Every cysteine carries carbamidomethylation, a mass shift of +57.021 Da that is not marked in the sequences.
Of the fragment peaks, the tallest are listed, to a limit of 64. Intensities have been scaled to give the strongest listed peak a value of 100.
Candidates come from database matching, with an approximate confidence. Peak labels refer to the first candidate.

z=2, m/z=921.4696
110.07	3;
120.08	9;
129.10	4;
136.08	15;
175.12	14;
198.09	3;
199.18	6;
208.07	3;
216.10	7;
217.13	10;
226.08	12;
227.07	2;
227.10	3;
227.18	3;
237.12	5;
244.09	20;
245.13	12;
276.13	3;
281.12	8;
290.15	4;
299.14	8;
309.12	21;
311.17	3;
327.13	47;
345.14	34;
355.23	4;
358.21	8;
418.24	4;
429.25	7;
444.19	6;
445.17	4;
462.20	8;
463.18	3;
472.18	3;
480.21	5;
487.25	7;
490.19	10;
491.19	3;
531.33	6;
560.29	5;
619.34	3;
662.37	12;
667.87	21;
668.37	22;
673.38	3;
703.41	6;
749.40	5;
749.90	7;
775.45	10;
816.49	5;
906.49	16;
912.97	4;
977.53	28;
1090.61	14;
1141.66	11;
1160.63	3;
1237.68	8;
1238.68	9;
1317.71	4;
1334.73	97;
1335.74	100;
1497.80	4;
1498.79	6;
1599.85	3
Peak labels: 175.12 y1, 290.15 y2, 418.24 y3, 531.33 y4, 662.37 y5, 775.45 y6, 906.49 y7, 977.53 y8, 1090.61 y9, 1237.68 y10, 619.34 y10^2, 1334.73 y11, 667.87 y11^2, 1497.80 y12, 749.40 y12^2, 244.09 b2, 345.14 b3, 1317.71 y11-NH3, 226.08 b2-H2O, 227.07 b2-NH3, 327.13 b3-H2O, 490.19 b4-H2O, 216.10 a2, 217.13 internal PF-CO, 245.13 internal PF, 358.21 internal PFL, 429.25 internal PFLA, 560.29 internal PFLAM, 120.08 immonium F, 136.08 immonium Y, 668.37 y11^2 isotope, 749.90 y12^2 isotope, 1238.68 y10 isotope, 1335.74 y11 isotope, 1498.79 y12 isotope
Interpretation: ENTYPFLAMIMLKDR
Confidence: confident
PTMs: none; Formula: C83H132N20O23S2; Precursor error: +1.7 ppm; Matched intensity: 80%; Source protein: FAS-associated factor 2 (FAF2, Q96CS3); Protein positions: 227-241; Organism: Homo sapiens; Observed mass: 1840.925 Da; Residues whose order the peaks leave open: E1-N2

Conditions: Species sampled: Homo sapiens. Enzymatic digestion was performed using trypsin. Frag. method: HCD.